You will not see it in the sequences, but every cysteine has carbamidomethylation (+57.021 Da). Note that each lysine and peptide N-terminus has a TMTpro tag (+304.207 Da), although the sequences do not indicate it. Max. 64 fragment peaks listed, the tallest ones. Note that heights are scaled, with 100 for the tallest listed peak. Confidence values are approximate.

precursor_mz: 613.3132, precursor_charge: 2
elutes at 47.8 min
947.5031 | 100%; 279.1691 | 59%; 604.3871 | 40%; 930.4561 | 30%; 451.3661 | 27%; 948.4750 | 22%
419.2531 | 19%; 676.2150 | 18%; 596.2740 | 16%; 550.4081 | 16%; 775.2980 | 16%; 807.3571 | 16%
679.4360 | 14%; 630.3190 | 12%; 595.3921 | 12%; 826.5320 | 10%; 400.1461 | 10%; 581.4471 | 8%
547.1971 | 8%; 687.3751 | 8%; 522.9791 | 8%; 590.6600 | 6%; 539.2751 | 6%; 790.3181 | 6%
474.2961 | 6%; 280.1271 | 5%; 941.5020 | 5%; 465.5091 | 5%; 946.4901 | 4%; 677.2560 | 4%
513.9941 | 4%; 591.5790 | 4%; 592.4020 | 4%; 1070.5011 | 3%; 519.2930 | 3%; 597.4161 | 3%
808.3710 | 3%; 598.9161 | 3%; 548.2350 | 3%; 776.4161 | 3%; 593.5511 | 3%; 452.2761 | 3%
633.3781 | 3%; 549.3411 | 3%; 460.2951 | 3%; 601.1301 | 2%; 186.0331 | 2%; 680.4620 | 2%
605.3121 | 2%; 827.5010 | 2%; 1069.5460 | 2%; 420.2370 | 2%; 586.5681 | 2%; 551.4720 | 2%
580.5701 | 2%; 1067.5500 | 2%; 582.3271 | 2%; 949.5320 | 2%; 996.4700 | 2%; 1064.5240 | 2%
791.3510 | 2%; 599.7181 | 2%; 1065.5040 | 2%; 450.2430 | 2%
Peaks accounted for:
596.2740,y5
807.3571,y7 +PN
419.2531,b1 +N
687.3751,b4 +PNG
947.5031,b6 +PY
790.3181,y7-17
930.4561,b6-17
808.3710,y7 M+1
Sequence: NPNGPYPY
Assignment confidence: almost certain
Molecular formula: C51[13C]7H81N11[15N]2O16 | Precursor error: +1.5 ppm | Matched intensity: 33% | Bond coverage: 4 of 7 | Peptide ends: one end was not made by the enzyme | Residues the ladder does not order: P2-N3, P5-Y6, P7-Y8

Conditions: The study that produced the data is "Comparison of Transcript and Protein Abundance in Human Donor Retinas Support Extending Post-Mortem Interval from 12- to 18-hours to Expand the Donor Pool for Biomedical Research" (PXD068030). Species of origin: Homo sapiens. Sample details: material: retina (macular punch inferior to fovea); mixed in multiplex: post-mortem interval 12 h and 18 h, 7 donors; fraction: high pH fraction 20% acetonitrile. Peptides were produced with trypsin as the protease. These are CID spectra acquired on Orbitrap Eclipse.